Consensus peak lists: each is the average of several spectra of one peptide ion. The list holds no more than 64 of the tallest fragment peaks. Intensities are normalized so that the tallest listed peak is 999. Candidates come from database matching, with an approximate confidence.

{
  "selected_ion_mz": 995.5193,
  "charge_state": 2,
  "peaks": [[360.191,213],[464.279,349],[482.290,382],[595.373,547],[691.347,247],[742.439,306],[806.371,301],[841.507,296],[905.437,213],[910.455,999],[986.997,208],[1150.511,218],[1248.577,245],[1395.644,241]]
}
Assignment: VAPTIIFVDEVDSMLGQR
Posterior probability: 0.99
PTMs: none | Molecular formula: C88H144N22O28S | Cleavages seen: 9 of 17 | Stretches of unproven order: V1-A2, P3-I5, D9-E10, S13-L15, G16-R18
Interpreted peaks: 360.191 y3, 464.279 b5-H2O, 482.290 b5, 595.373 b6, 691.347 y6, 742.439 b7, 806.371 y7, 841.507 b8, 905.437 y8, 910.455 y16++, 986.997 precursor-NH3++, 1248.577 y11, 1395.644 y12

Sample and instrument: The biological source of the sample is Zea mays. Fragmentation was carried out by CID.